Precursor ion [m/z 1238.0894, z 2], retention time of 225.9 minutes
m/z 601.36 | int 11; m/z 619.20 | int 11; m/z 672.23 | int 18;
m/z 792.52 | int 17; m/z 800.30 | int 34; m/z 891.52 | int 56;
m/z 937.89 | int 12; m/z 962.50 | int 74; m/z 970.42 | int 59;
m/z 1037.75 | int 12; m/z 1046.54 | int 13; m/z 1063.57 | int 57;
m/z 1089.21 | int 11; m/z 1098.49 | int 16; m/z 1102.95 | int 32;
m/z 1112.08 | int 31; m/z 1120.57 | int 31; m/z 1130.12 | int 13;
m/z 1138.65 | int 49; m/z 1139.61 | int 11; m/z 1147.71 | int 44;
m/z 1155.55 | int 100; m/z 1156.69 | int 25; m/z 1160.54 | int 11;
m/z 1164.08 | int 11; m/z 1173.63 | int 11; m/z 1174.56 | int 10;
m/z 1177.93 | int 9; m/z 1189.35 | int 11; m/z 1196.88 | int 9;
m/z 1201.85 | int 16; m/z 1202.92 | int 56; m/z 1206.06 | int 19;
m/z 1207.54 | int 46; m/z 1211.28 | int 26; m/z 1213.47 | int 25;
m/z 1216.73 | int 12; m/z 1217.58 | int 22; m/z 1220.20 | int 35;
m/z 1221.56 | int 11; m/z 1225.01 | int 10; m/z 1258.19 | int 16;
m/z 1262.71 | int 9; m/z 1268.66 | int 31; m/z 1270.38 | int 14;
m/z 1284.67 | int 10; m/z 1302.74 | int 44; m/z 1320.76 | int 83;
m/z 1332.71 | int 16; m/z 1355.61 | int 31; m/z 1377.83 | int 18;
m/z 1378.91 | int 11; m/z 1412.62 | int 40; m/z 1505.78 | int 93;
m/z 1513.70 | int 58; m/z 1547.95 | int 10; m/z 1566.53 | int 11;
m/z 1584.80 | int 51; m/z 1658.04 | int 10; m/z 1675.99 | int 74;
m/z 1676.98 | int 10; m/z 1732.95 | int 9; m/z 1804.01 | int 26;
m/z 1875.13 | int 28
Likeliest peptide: [+229.1629]-QAFTDVATGSLGQGLGAAC[+57.0215]GMAY (good)
Formula: C103[13C]4H168N27[15N]O35S2; Precursor error: -5.3 ppm; Share of listed intensity explained: 65%; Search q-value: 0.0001; From protein: Transketolase (Tkt, P50137); Neutral mass: 2474.164 Da; Peptide ends: one end was not made by the enzyme; Order taken from the database: Q1-D5, G14-L15, C19-Y23
Assigned peaks:
| m/z | ion |
|---|---|
| 601.36 | y5 |
| 672.23 | y6 |
| 792.52 | b5 |
| 800.30 | y8 |
| 891.52 | b6 |
| 962.50 | b7 |
| 970.42 | y10 |
| 1046.54 | b8-NH3 |
| 1063.57 | b8 |
| 1098.49 | y11 |
| 1120.57 | b9 |
| 1155.55 | y12 |
| 1156.69 | y12 M+1 |
| 1207.54 | b10 |
| 1268.66 | y13 |
| 1302.74 | b11-H2O |
| 1320.76 | b11 |
| 1355.61 | y14 |
| 1377.83 | b12 |
| 1378.91 | b12 M+1 |
| 1412.62 | y15 |
| 1505.78 | b13 |
| 1513.70 | y16 |
| 1584.80 | y17 |
| 1675.99 | b15 |
| 1676.98 | b15 M+1 |
| 1732.95 | b16 |
| 1804.01 | b17 |
| 1875.13 | b18 |

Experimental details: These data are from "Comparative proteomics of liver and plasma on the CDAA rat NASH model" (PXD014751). The sample was taken from Rattus norvegicus. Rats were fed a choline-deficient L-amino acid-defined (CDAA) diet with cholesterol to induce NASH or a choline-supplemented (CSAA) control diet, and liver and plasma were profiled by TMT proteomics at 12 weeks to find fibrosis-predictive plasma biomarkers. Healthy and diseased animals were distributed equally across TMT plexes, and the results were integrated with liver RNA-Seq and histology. Sample conditions: strain: Han Wistar (RjHan:WI); time: 12 weeks on diet; diet: CDAA and CSAA animals mixed in one TMT plex. Enzyme: trypsin. Which instrument and fragmentation? Orbitrap Fusion Lumos and CID. Fragment masses are of low resolution, good to about 0.5 m/z.